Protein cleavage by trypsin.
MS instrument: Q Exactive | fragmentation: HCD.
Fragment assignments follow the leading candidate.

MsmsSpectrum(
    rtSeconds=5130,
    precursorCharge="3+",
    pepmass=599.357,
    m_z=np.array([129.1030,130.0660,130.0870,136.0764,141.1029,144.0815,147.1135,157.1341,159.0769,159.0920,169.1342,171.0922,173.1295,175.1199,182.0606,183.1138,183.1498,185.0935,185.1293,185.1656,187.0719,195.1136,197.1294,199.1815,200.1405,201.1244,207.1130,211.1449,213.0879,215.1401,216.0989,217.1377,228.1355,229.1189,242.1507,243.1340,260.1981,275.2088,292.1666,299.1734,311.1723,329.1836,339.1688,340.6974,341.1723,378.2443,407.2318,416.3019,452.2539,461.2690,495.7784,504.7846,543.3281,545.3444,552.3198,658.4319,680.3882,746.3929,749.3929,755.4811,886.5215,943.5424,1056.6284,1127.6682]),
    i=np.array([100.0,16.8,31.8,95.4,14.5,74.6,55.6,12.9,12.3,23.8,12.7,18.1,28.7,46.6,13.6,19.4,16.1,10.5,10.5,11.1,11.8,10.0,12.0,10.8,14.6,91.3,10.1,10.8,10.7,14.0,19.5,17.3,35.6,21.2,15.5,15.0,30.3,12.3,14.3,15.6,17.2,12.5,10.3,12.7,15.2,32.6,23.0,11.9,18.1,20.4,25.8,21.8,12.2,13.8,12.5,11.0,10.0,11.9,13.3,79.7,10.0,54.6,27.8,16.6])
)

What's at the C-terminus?
Residue: arginine (R).

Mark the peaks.
175.1199 y1, 416.3019 y3, 545.3444 y4, 658.4319 y5, 755.4811 y6, 378.2443 y6(2+), 886.5215 y7, 943.5424 y8, 1056.6284 y9, 1127.6682 y10, 201.1244 b2, 329.1836 b3, 200.1405 y3-NH3(2+), 183.1138 b2-H2O, 311.1723 b3-H2O, 173.1295 a2, 242.1507 internal-AIG, 299.1734 internal-NLA

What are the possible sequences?
1. LSQLNLAIGMPLEIKR: secure, 99%

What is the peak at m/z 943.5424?
m/z 943.5424 = y8; the last 8 residues (GMPLEIKR), charge 1+.

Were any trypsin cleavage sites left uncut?
No cut occurred after K15, so the count is 1.

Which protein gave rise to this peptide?
DNA-directed RNA polymerase subunit alpha (rpoA, Q1Q168, Kuenenia stuttgartiensis), residues 317 to 332.

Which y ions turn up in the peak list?
y1, y3, y4, y5, y6, y7, y8, y9 and y10.